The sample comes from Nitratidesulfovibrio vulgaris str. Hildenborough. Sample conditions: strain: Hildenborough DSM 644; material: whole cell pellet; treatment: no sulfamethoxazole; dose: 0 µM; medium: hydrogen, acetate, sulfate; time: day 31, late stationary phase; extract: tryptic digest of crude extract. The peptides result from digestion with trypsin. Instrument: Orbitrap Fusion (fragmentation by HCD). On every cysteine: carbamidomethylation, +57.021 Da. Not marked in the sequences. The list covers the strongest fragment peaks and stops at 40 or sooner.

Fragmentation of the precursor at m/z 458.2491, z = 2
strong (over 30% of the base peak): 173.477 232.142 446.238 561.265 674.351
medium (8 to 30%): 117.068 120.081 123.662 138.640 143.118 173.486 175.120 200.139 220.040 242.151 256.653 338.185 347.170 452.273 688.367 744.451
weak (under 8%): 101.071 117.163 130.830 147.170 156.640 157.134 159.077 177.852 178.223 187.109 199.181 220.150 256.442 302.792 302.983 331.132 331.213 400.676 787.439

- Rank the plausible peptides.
  - AGLLDVDGR, confident

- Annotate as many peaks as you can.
  a2 at 101.071; y1 at 175.120; y2 at 232.142; b3 at 242.151; y3 at 347.170; y4 at 446.238; y5 at 561.265; y6 at 674.351; y7 at 787.439

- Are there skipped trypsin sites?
  No, none.

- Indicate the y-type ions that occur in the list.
  y1, y2, y3, y4, y5, y6 and y7.

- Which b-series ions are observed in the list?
  b3.

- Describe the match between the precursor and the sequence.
  From the calculated m/z, 458.2483, an error of +1.6 ppm follows.